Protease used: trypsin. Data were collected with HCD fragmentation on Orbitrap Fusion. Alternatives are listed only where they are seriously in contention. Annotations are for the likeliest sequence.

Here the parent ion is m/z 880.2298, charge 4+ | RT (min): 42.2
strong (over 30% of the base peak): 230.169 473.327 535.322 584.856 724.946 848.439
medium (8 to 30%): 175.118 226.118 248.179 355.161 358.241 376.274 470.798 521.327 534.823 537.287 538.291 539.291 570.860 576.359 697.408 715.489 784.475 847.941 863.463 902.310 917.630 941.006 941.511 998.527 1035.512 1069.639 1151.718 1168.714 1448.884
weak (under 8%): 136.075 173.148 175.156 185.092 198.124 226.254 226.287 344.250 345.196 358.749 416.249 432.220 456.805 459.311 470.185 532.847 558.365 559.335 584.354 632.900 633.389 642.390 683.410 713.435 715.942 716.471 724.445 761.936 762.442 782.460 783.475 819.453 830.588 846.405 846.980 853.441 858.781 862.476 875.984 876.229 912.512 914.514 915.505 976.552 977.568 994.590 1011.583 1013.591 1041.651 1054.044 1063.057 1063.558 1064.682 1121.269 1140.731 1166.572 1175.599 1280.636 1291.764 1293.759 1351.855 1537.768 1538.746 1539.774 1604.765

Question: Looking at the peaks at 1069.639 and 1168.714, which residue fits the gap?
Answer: The interval measures 99.075 and matches valine (V), residue mass 99.068.

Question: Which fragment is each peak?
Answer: 185.092: internal PS | 198.124: internal PQ-CO | 226.118: internal PQ | 230.169: whole tag | 355.161: internal PQE | 358.241: b(2)(2+) | 376.274: y(1) | 459.311: y(4)(2+) | 470.185: internal PQEN[Deamidated] | 470.798: b(4)(2+) | 473.327: y(2) | 532.847: y(5)(2+) | 535.322: b(5)(2+) | 576.359: y(6)(2+) | 584.856: b(6)(2+) | 632.900: y(7)(2+) | 633.389: b(7)(2+) | 697.408: b(8)(2+) | 715.489: b(2) | 715.942: y(9)-H2O(2+) | 724.946: y(9)(2+) | 761.936: b(9)(2+) | 762.442: b(9)(2+)+i | 782.460: y(10)(2+) | 819.453: b(10)(2+) | 830.588: y(3) | 846.980: y(11)(2+) | 875.984: prec-NH3(4+) | 876.229: prec-NH3(4+)+i | 912.512: y(12)(2+) | 917.630: y(4) | 941.006: y(13)(2+) | 941.511: y(13)(2+)+i | 998.527: y(14)(2+) | 1035.512: b(14)(2+) | 1054.044: y(15)-H2O(2+) | 1063.057: y(15)(2+) | 1063.558: y(15)(2+)+i | 1064.682: y(5) | 1069.639: b(5) | 1151.718: y(6) | 1168.714: b(6) | 1175.599: y(17)(2+) | 1280.636: y(19)-H2O(2+) | 1351.855: y(8) | 1448.884: y(9)

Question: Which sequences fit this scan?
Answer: [TMT6plex]-QK[TMT6plex]PQEVPQEN[Deamidated]GMEDPSISFSK[TMT6plex]PK[TMT6plex] (confidence 98%)

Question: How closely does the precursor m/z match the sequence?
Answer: Calculation gives m/z 880.2309, hence an error of -1.3 ppm.